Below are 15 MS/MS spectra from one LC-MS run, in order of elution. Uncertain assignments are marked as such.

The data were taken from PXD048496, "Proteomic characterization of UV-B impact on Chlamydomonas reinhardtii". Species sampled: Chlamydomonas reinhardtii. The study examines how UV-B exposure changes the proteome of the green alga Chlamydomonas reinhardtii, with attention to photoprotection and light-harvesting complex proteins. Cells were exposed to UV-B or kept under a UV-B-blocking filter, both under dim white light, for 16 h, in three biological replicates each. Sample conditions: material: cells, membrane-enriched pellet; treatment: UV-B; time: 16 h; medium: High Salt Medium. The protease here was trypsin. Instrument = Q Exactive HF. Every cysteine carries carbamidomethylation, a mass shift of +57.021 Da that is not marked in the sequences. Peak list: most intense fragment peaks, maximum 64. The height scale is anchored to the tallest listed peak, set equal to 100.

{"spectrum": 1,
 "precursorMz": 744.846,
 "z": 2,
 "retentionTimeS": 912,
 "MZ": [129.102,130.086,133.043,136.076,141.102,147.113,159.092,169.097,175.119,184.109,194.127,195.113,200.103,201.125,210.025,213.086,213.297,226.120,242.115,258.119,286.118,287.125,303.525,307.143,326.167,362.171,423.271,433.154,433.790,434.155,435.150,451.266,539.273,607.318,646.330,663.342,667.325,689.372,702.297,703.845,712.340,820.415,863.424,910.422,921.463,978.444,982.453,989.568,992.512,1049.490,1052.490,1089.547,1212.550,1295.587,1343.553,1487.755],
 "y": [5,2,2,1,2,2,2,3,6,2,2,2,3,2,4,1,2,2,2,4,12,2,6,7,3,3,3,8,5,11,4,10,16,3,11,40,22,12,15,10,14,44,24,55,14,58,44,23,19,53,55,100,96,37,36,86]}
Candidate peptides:
- KM[Oxidation]YADAEPDYLR at M+1 (almost certain, 99%)
Modified residues: oxidation on M2
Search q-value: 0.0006
Residues whose order the peaks leave open: K1-M2, A6-E7, P8-D9, Y10-L11
Assignments: 1212.55 = y10 | 978.44 = y8 | 1049.49 = y9 | 663.34 = y5 | 1295.59 = y11-CH4SO | 863.42 = y7 | 712.34 = p-CH4SO++ | 451.27 = y3 | 175.12 = y1 | 136.08 = Y immonium

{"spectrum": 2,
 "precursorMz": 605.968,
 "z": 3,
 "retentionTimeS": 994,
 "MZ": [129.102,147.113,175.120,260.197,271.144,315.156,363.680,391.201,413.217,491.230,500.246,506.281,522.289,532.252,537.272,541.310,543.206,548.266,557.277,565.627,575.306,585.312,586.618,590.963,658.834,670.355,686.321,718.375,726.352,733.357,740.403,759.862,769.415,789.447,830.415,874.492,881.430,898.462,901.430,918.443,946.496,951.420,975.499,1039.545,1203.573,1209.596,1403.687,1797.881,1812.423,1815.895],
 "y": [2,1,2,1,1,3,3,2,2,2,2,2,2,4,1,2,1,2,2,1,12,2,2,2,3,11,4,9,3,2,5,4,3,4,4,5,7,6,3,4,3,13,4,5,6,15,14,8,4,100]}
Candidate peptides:
- [Formyl]-RLDSIGVENTEENRR (more likely than not, 80%)
Assignments: 1815.90 = p | 1403.69 = y12 | 670.36 = b6 | 881.43 = b8-NH3 | 1203.57 = y10 | 898.46 = b8 | 759.86 = y13++ | 686.32 = b12++ | 918.44 = y7 | 658.83 = y11++ | 769.42 = b7 | 413.22 = b3 | 557.28 = b10++ | 548.27 = b10-H2O++ | 500.25 = b4 | 175.12 = y1

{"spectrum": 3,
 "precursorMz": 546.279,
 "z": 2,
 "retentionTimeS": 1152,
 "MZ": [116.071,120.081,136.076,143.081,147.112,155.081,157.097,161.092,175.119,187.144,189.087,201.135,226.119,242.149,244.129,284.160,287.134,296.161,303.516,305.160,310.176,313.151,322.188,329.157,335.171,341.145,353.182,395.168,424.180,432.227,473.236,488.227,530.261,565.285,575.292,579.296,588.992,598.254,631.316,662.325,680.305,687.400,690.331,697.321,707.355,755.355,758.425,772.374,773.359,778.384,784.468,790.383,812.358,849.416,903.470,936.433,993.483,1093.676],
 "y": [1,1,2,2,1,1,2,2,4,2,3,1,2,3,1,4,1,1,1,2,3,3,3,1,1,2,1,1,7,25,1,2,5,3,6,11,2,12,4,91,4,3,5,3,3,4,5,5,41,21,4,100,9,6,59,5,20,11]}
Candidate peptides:
- STLQSD[Dehydrated]GVFR (highly likely, 85%)
Modified residues: dehydration on D6
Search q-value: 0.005
Residues whose order the peaks leave open: S1-T2, D6-V8
Assignments: 790.38 = y7 | 662.33 = y6 | 903.47 = y8 | 773.36 = y7-NH3 | 575.29 = y5 | 772.37 = y7-H2O | 175.12 = y1 | 284.16 = b3-H2O | 189.09 = b2 | 322.19 = y2 | 242.15 = internal LQ | 341.15 = internal SD[Dehydrated]GV | 305.16 = y2-NH3 | 161.09 = a2 | 157.10 = internal GV | 120.08 = F immonium

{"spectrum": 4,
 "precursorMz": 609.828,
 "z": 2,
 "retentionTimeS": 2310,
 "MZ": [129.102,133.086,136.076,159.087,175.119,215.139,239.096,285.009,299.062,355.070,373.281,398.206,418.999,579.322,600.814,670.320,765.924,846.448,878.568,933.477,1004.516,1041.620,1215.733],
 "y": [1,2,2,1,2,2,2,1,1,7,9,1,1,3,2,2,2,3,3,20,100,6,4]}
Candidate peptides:
- TIASD[Dehydrated]GIAGLYR (less likely, 35%)
Assignments: 1004.52 = y10 | 933.48 = y9 | 579.32 = y5 | 846.45 = y8 | 136.08 = Y immonium | 215.14 = b2 | 175.12 = y1

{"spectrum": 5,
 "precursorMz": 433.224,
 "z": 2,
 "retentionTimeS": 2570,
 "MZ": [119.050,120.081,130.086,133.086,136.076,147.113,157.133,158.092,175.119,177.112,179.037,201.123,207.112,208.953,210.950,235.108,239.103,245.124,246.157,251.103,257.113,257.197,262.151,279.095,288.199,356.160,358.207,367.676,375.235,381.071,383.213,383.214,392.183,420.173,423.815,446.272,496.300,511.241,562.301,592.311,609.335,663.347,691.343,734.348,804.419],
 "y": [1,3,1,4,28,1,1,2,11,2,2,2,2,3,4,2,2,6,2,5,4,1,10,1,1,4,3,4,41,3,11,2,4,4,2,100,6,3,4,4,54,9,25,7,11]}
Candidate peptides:
- [Formyl]-LDYALSR (highly likely, 85%)
Modified residues: formylation on the N-terminus
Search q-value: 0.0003
Residues whose order the peaks leave open: L1-D2
Assignments: 446.27 = y4 | 609.34 = y5 | 375.24 = y3 | 136.08 = Y immonium | 175.12 = y1 | 262.15 = y2 | 245.12 = y2-NH3 | 251.10 = internal DY-CO | 420.17 = b3 | 592.31 = y5-NH3 | 392.18 = a3 | 257.11 = b2 | 358.21 = y3-NH3 | 158.09 = y1-NH3 | 207.11 = internal YA-CO | 201.12 = internal LS | 235.11 = internal YA | 239.10 = b2-H2O | 279.10 = internal DY

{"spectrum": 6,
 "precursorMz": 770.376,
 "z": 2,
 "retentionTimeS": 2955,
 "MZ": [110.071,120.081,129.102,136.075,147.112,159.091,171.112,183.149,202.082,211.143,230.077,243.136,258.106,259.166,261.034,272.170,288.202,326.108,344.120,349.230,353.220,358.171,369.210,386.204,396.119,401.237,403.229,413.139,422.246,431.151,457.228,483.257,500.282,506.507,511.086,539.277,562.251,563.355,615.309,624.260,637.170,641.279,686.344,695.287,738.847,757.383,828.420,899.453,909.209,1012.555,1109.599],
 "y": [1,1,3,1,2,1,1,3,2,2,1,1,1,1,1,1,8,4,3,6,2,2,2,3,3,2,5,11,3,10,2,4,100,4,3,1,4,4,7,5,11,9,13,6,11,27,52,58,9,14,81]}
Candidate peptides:
- [Formyl]-NSNSPLAAAADPLDR (highly likely, 85%)
Modified residues: formylation on the N-terminus
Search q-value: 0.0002
Residues whose order the peaks leave open: N1-S2, P5-L6, L13-R15
Assignments: 500.28 = y4 | 1109.60 = y11 | 899.45 = y9 | 828.42 = y8 | 757.38 = y7 | 686.34 = y6 | 413.14 = b4-H2O | 431.15 = b4 | 641.28 = b6 | 615.31 = y5 | 624.26 = b6-NH3 | 403.23 = y3 | 483.26 = y4-NH3 | 326.11 = b3-H2O | 344.12 = b3 | 183.15 = internal PL-CO | 386.20 = y3-NH3 | 211.14 = internal PL | 369.21 = internal SPLA | 353.22 = internal PLAA | 202.08 = a2 | 230.08 = b2 | 258.11 = internal AAD

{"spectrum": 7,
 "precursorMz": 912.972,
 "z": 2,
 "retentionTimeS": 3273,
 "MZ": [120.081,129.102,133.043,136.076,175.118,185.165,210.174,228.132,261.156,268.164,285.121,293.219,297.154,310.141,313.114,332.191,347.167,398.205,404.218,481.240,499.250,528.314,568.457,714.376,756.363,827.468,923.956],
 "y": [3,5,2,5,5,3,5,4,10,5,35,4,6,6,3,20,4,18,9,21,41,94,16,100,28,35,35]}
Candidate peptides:
- [Formyl]-GAQLTQEELLGEPVAGGK (highly likely, 85%)
Modified residues: formylation on the N-terminus
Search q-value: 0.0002
Residues whose order the peaks leave open: G1-Q3, Q6-E7, E8-L9, G11-E12, P13-V14, G16-K18
Assignments: 714.38 = y8 | 528.31 = y6 | 499.25 = b5 | 827.47 = y9 | 285.12 = b3 | 756.36 = b7 | 481.24 = b5-H2O | 332.19 = y4 | 398.21 = b4 | 261.16 = y3 | 268.16 = internal PVA | 129.10 = y1-H2O

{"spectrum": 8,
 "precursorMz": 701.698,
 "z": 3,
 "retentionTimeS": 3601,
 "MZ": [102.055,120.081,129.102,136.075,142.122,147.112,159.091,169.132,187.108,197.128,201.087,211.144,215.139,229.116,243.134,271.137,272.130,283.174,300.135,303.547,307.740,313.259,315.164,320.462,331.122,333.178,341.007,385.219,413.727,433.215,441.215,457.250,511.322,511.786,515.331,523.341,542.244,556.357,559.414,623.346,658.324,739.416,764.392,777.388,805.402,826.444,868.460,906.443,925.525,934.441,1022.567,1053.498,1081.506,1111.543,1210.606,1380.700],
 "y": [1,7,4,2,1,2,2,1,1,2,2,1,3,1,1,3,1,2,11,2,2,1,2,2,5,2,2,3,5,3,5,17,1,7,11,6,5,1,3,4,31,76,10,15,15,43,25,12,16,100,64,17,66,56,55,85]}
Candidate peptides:
- [Formyl]-TRFPQFEFPVSPGKPGQR (more likely than not, 65%)
- T[Formyl]RFPQFEFPVSPGKPGQR (less likely, 5%)
Assignments (first sequence): 934.44 = b7 | 739.42 = y7 | 1081.51 = b8 | 1022.57 = y10 | 826.44 = y8 | 658.32 = b5 | 457.25 = y4 | 925.53 = y9 | 805.40 = b6 | 906.44 = a7 | 120.08 = F immonium | 511.79 = y10++ | 413.73 = y8++ | 433.22 = b3 | 197.13 = internal PV | 283.17 = internal PGK | 169.13 = internal PV-CO | 187.11 = internal VS | 102.06 = a1

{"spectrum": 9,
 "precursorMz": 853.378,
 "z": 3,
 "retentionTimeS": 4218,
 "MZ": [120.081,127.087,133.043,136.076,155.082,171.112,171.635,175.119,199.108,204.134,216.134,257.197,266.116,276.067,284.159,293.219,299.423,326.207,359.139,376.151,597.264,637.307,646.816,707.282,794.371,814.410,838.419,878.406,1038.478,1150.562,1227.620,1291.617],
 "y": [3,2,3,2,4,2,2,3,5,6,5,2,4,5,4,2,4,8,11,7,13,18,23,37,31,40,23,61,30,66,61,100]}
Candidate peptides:
- [Formyl]-GLCSNFLCDATPGTEISM[Oxidation]TGPTGK (about even, 40%)
Assignments: 1291.62 = y13 | 1227.62 = y13-CH4SO | 707.28 = b6 | 794.37 = y8 | 637.31 = y13-H2O++ | 359.14 = b3 | 204.13 = y2 | 199.11 = b2 | 133.04 = C(cam) immonium | 120.08 = F immonium | 171.11 = a2

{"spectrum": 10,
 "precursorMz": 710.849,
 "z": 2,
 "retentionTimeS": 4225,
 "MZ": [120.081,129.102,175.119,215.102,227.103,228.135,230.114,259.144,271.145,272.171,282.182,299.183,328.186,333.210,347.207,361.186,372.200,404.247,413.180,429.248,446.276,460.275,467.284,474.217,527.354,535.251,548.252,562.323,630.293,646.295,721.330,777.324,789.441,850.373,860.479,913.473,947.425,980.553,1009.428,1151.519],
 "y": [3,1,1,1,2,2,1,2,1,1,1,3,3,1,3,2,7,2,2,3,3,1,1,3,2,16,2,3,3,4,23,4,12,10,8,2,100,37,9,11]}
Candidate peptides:
- VGLGFPEWYD[Dehydrated]AGK (less likely, 30%)
Assignments: 947.43 = y8 | 721.33 = y6 | 535.25 = y5 | 1151.52 = y10 | 850.37 = y7 | 120.08 = F immonium | 474.22 = y8++ | 413.18 = internal PEW | 227.10 = internal PE | 228.14 = internal GLG | 129.10 = a2

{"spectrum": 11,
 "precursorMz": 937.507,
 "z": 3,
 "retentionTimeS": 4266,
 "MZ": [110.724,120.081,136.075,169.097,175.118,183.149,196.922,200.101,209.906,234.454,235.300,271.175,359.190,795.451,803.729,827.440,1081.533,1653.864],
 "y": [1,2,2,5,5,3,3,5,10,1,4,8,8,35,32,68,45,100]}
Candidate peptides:
- AAGVPAIVSGGIYPGTSNVM[Oxidation]AAHIISIAR at M+1 (about even, 60%)
Assignments: 1653.86 = y16 | 827.44 = y16++ | 271.18 = y5-H2O++ | 169.10 = internal PA | 200.10 = b3 | 175.12 = y1 | 136.08 = Y immonium

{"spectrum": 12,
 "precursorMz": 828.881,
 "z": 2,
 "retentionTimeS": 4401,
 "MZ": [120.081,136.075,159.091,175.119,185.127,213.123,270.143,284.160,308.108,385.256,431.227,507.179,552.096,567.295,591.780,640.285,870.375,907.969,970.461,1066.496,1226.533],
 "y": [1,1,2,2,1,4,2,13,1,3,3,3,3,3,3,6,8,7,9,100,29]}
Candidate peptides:
- [Formyl]-AIAFCPVTECSFAR (highly likely, 85%)
Modified residues: formylation on the N-terminus
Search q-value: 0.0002
Residues whose order the peaks leave open: A1-I2, P6-V7, T8-E9, C10-A13
Assignments: 1066.50 = y9 | 1226.53 = y10 | 284.16 = b3 | 870.38 = y7 | 640.29 = y5 | 213.12 = b2 | 431.23 = b4 | 175.12 = y1 | 185.13 = a2 | 308.11 = internal FC | 120.08 = F immonium

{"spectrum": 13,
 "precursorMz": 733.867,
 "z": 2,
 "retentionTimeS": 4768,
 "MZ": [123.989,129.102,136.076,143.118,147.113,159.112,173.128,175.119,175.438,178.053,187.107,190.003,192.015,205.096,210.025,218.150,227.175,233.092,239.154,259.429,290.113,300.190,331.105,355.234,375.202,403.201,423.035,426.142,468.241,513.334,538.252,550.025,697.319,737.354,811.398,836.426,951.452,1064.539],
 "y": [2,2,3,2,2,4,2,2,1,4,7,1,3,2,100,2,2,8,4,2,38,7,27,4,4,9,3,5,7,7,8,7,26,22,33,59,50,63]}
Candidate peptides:
- [Formyl]-GFGILDVGFRDDK (more likely than not, 80%)
Assignments: 1064.54 = y9 | 836.43 = y7 | 951.45 = y8 | 290.11 = b3 | 737.35 = y6 | 403.20 = b4 | 233.09 = b2 | 375.20 = a4 | 227.18 = internal IL | 147.11 = y1 | 205.10 = a2 | 129.10 = y1-H2O

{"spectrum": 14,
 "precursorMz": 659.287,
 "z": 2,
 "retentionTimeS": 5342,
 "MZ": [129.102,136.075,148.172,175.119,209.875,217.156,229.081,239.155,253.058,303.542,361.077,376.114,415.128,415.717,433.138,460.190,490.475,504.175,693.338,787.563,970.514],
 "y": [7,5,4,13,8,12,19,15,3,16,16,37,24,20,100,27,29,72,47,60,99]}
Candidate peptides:
- [Formyl]-EAM[Oxidation]GAFDSFTVV (about even, 40%)
Assignments: 433.14 = b4 | 504.18 = b5 | 376.11 = b3 | 415.13 = b4-H2O | 229.08 = b2 | 217.16 = y2

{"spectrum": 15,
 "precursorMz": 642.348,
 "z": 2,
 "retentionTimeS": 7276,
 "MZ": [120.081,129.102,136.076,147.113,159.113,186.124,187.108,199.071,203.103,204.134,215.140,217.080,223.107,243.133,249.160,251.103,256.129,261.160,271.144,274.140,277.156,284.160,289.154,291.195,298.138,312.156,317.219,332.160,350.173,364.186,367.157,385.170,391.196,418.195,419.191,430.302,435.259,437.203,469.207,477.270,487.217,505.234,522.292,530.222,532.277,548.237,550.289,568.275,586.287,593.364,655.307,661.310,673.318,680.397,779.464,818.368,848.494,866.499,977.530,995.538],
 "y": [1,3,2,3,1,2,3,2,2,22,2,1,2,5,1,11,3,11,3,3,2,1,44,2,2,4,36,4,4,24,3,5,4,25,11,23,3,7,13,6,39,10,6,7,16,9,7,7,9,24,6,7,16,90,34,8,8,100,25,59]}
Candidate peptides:
- [Formyl]-FLESVSYLLGK (highly likely, 85%)
Modified residues: formylation on the N-terminus
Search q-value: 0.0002
Residues whose order the peaks leave open: F1-L2
Assignments: 866.50 = y8 | 680.40 = y6 | 995.54 = y9 | 289.15 = b2 | 487.22 = b4-H2O | 317.22 = y3 | 779.46 = y7 | 977.53 = y9-H2O | 418.20 = b3 | 593.36 = y5 | 364.19 = internal SYL | 430.30 = y4 | 204.13 = y2 | 673.32 = b6-H2O | 251.10 = internal SY | 261.16 = a2 | 505.23 = b4 | 586.29 = b5-H2O | 848.49 = y8-H2O | 437.20 = internal SVSY | 477.27 = internal SYLL | 243.13 = internal LE | 350.17 = internal VSY | 332.16 = internal VSY-H2O | 187.11 = y2-NH3 | 271.14 = b2-H2O | 274.14 = internal SVS | 129.10 = y1-H2O | 147.11 = y1 | 256.13 = internal SVS-H2O | 223.11 = internal SY-CO | 186.12 = y2-H2O | 199.07 = internal ES-H2O | 277.16 = internal YL | 215.14 = internal LE-CO | 136.08 = Y immonium | 249.16 = internal YL-CO | 120.08 = F immonium | 217.08 = internal ES